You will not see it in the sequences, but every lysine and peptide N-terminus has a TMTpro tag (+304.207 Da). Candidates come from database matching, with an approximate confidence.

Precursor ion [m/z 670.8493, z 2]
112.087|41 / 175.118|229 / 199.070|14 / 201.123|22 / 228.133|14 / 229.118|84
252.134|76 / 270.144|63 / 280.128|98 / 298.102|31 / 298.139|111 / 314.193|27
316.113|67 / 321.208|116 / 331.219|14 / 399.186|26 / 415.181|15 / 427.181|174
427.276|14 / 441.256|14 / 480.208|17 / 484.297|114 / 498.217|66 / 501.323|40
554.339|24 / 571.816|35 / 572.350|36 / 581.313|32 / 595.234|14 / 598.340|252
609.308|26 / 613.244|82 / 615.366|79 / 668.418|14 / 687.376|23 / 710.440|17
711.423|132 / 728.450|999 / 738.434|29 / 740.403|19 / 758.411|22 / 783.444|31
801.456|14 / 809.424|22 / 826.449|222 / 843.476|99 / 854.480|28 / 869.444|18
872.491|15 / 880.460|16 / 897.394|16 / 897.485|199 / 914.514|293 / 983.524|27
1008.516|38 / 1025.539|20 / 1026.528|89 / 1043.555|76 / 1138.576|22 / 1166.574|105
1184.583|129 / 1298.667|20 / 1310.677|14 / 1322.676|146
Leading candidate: EEM(+31.99)GGGLRR
Posterior probability: 90%
Also possible: none found
Chemical formula: C47[13C]7H94N16[15N]2O19S | Calculated mass: 1339.6839 Da | Share of listed intensity explained: 19% | Cleavages seen: 5 of 8 | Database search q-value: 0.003 | Protein: Transient receptor potential cation channel subfamily M member 7 (Trpm7, Q923J1) | Species: Mus musculus | Precursor neutral mass: 1339.684 Da
What each peak is:
112.087|41 = imm. R-NH3 / 175.118|229 = y1 / 199.070|14 = unassigned / 201.123|22 = unassigned / 228.133|14 = unassigned / 229.118|84 = unassigned
252.134|76 = unassigned / 270.144|63 = unassigned / 280.128|98 = unassigned / 298.102|31 = unassigned / 298.139|111 = unassigned / 314.193|27 = y2-NH3
316.113|67 = unassigned / 321.208|116 = unassigned / 331.219|14 = y2 / 399.186|26 = unassigned / 415.181|15 = unassigned / 427.181|174 = unassigned
427.276|14 = y3-NH3 / 441.256|14 = unassigned / 480.208|17 = unassigned / 484.297|114 = y4-NH3 / 498.217|66 = unassigned / 501.323|40 = y4
554.339|24 = unassigned / 571.816|35 = unassigned / 572.350|36 = unassigned / 581.313|32 = unassigned / 595.234|14 = unassigned / 598.340|252 = y6-NH3
609.308|26 = unassigned / 613.244|82 = unassigned / 615.366|79 = y6 / 668.418|14 = unassigned / 687.376|23 = unassigned / 710.440|17 = unassigned
711.423|132 = unassigned / 728.450|999 = unassigned / 738.434|29 = unassigned / 740.403|19 = unassigned / 758.411|22 = unassigned / 783.444|31 = unassigned
801.456|14 = unassigned / 809.424|22 = unassigned / 826.449|222 = unassigned / 843.476|99 = unassigned / 854.480|28 = unassigned / 869.444|18 = unassigned
872.491|15 = unassigned / 880.460|16 = unassigned / 897.394|16 = b6 / 897.485|199 = unassigned / 914.514|293 = unassigned / 983.524|27 = unassigned
1008.516|38 = unassigned / 1025.539|20 = unassigned / 1026.528|89 = unassigned / 1043.555|76 = unassigned / 1138.576|22 = a8 / 1166.574|105 = b8
1184.583|129 = unassigned / 1298.667|20 = unassigned / 1310.677|14 = unassigned / 1322.676|146 = unassigned

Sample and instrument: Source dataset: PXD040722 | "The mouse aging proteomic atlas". The sample comes from Mus musculus. Experimental condition: strain: C57BL/6J; genotype: wild type; mixed in run: ages 6, 15, 24 and 30 months. The peptides come from proteins digested with trypsin. Instrument: Orbitrap Fusion Lumos.